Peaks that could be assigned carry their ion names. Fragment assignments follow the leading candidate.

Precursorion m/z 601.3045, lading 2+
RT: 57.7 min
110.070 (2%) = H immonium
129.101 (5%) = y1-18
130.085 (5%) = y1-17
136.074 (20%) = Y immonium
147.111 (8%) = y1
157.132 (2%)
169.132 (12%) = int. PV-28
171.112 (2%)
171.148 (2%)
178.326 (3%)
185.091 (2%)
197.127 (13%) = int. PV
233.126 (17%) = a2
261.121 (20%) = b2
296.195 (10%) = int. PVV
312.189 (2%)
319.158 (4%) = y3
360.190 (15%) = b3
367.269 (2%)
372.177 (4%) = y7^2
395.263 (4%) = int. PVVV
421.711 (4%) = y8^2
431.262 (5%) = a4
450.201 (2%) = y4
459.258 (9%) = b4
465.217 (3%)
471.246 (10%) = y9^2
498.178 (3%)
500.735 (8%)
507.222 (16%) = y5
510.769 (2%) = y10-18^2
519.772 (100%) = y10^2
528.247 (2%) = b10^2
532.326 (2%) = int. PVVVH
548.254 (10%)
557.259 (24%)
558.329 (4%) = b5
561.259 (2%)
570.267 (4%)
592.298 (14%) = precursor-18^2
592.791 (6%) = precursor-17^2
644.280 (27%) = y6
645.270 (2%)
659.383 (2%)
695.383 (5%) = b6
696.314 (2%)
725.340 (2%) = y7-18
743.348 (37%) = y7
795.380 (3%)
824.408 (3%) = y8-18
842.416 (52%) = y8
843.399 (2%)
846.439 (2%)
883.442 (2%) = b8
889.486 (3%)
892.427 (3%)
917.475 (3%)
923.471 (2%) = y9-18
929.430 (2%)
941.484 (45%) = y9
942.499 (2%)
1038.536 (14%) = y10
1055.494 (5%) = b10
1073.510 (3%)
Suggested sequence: YPVVVHGMGDK [high]
Mods: none
Error: -1.4 ppm
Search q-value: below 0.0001
Cleavage: one end was not made by the enzyme

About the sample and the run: The study's record names Yarrowia lipolytica and Rhodotorula toruloides. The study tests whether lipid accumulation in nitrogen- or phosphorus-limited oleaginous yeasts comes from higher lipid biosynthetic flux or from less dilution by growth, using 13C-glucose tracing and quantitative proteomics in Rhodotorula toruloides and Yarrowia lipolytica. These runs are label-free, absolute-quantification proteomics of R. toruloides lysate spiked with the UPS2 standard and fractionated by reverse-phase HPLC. Peptides were produced with trypsin as the protease. MS2 fragmentation method: HCD.